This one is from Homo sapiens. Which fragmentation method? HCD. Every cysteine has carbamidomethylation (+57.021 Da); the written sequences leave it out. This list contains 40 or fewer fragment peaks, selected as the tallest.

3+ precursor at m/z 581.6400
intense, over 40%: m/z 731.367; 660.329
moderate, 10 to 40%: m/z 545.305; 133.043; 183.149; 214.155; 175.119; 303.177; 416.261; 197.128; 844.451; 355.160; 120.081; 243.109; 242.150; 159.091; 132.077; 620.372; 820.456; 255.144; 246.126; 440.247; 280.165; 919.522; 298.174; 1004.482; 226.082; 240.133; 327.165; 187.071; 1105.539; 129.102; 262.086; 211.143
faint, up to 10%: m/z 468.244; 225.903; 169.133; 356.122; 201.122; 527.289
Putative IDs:
- QLPISVTCIADEIGAR (99%)
PTMs: only the fixed ones | Protein: C-type lectin domain family 14 member A (CLEC14A, Q86T13) | Order not shown by the fragments: Q1-L2, P3-V6, G14-A15
Ions assigned: 731.37: y7, 660.33: y6, 545.31: y5, 133.04: imm(C(cam)), 183.15: LP-CO internal, 214.16: a2, 175.12: y1, 303.18: y3, 416.26: y4, 844.45: y8, 242.15: b2, 620.37: b6-H2O, 280.17: PIS-H2O internal, 298.17: PIS internal, 1004.48: y9, 187.07: AD internal, 1105.54: y10, 262.09: TC internal, 211.14: LP internal, 201.12: IS internal, 527.29: y5-H2O